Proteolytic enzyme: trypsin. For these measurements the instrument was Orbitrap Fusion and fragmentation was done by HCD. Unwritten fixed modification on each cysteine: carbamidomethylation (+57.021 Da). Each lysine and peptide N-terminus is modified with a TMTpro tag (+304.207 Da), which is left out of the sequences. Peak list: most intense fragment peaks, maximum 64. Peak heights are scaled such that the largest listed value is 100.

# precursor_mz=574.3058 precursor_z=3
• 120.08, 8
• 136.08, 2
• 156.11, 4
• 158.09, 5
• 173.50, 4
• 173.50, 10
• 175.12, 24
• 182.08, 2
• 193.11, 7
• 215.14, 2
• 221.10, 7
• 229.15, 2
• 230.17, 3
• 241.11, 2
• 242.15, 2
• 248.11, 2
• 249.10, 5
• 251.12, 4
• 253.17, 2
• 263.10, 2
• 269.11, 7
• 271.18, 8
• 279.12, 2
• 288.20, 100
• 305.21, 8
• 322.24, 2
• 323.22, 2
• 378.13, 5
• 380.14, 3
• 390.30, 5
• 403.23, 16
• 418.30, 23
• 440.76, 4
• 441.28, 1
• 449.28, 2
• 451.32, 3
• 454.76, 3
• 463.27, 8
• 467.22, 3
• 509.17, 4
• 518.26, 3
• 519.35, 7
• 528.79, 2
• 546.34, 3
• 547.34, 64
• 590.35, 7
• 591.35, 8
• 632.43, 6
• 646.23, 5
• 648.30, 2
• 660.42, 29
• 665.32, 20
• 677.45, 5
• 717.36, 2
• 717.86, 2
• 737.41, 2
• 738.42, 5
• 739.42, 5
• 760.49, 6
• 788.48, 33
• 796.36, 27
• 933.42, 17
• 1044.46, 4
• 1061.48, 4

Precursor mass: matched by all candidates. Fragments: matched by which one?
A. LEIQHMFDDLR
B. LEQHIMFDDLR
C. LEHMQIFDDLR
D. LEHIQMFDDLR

The answer is LEIQHMFDDLR, option A.

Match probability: 0.99
What each peak is: [(120.08, "immonium F"), (158.09, "y1-17"), (175.12, "y1"), (241.11, "int HM-28"), (242.15, "int IQ"), (251.12, "y4-17^2+"), (263.10, "int FD"), (269.11, "int HM"), (271.18, "y2-17"), (279.12, "int MF"), (288.20, "y2"), (305.21, "whole tag"), (378.13, "int FDD"), (390.30, "a1"), (403.23, "y3"), (418.30, "b1"), (454.76, "b5-17^2+"), (463.27, "b5^2+"), (467.22, "y7^2+"), (509.17, "int MFDD"), (518.26, "y4"), (519.35, "a2"), (528.79, "b6^2+"), (547.34, "b2"), (632.43, "a3"), (648.30, "y5-17"), (660.42, "b3"), (665.32, "y5"), (717.36, "b9^2+"), (717.86, "b9^2+ 13C"), (760.49, "a4"), (788.48, "b4"), (796.36, "y6"), (933.42, "y7"), (1044.46, "y8-17"), (1061.48, "y8")]